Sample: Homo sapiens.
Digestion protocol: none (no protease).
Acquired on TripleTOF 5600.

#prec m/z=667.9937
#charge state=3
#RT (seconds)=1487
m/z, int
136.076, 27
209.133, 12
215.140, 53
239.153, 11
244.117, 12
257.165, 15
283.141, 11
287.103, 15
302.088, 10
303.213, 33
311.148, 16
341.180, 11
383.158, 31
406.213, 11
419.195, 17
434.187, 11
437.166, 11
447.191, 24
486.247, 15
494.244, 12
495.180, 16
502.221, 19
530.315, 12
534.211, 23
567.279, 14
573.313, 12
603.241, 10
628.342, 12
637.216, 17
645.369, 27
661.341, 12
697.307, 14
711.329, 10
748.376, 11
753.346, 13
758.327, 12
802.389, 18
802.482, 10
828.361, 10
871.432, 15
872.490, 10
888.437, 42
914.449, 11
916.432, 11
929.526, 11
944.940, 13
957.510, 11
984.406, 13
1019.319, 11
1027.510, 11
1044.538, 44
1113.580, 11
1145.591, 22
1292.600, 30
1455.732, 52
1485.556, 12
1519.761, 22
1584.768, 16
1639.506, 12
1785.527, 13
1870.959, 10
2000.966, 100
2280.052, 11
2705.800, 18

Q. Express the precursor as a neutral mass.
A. Applying (m/z − 1.00728) × 3 yields 2000.959 Da.

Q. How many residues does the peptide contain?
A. 17 amino acid residues.

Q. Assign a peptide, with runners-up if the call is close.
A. LGDNFYFTGVQDINDKR
Confidence: very strong

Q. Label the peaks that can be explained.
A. 1455.732 y12; 1044.538 y9; 888.437 y7; 303.213 y2; 383.158 b4-NH3; 645.369 y5; 136.076 imm Y; 1145.591 y10; 1584.768 y13-H2O; 871.432 y7-NH3; 944.940 y16^2+; 628.342 y5-NH3; 1027.510 y9-NH3; 916.432 y15^2+

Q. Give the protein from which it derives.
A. Tartrate-resistant acid phosphatase type 5 (ACP5, P13686), residues 69 to 85.

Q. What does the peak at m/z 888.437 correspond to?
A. The m/z 888.437 peak is y7, meaning the last 7 residues (QDINDKR), charge 1+.

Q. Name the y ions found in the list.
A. y2, y5, y7, y9, y10, y12, y15 and y16.

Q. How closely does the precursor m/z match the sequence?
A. Theoretical m/z = 667.9937, thus error = 0.0 ppm.